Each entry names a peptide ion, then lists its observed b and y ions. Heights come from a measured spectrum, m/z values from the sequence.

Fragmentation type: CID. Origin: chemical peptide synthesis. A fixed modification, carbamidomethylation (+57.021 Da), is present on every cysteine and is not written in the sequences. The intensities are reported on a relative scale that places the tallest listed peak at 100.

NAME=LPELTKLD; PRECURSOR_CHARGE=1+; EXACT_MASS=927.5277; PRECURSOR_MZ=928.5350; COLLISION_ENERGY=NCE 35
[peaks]
{"mz": 340.187, "i": 11} [b3]
{"mz": 375.224, "i": 4} [y3]
{"mz": 453.271, "i": 7} [b4]
{"mz": 476.271, "i": 6} [y4]
{"mz": 554.318, "i": 20} [b5]
{"mz": 589.356, "i": 12} [y5]
{"mz": 682.413, "i": 82} [b6]
{"mz": 718.398, "i": 7} [y6]
{"mz": 795.497, "i": 100} [b7]
{"mz": 815.451, "i": 7} [y7]